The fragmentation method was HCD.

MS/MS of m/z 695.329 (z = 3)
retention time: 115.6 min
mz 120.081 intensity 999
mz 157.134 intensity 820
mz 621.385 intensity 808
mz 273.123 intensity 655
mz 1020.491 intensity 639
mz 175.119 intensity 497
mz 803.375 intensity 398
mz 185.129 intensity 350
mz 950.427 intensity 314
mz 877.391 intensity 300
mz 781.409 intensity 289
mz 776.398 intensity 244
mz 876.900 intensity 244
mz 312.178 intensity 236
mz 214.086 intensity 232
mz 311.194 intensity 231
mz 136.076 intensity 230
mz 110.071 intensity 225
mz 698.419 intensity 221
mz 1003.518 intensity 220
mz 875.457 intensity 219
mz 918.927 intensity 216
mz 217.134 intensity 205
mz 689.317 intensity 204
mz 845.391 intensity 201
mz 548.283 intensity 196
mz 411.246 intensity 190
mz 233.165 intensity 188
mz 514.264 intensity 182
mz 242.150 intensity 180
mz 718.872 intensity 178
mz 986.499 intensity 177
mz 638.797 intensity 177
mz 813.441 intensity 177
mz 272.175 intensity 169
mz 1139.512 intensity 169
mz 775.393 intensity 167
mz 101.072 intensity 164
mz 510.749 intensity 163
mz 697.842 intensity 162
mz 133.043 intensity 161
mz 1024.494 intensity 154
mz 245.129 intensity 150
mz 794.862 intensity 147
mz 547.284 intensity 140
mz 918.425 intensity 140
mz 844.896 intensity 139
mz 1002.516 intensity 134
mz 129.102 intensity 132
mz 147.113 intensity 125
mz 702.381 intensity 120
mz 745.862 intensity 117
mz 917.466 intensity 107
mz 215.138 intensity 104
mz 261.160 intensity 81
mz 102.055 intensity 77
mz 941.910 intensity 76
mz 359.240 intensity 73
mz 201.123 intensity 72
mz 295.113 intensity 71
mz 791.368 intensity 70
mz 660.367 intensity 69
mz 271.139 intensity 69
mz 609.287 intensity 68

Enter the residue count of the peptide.
The peptide is 17 residues long.

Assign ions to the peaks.
Imm-E = 102.06, Imm-H = 110.07, Imm-F = 120.08, Imm-C(cam) = 133.04, a2 = 157.13, y1 = 175.12, b2 = 185.13, internal IT = 215.14, internal LF-CO = 233.17, internal LF = 261.16, internal FM(ox) = 295.11, y5++ = 311.19, y2 = 312.18, y3 = 411.25, y5 = 621.39, y10++ = 638.80, y11++ = 689.32, y12++ = 745.86, y6 = 781.41, y13-NH3++ = 794.86, y13++ = 803.38, y14-CH4SO++ = 844.90, y14-CH4SO++ M+1 = 845.39, y14++ = 876.90, y15-CH4SO++ = 918.43, y15-CH4SO++ M+1 = 918.93, y15-NH3++ = 941.91, y15++ = 950.43, y8 = 1024.49, y9 = 1139.51

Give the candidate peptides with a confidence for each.
* ALFM(ox)DITHDNEC(cam)PIVHR (99%)

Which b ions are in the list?
b2.

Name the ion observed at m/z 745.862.
m/z 745.862 = y12++; the last 12 residues (ITHDNECPIVHR), charge 2+.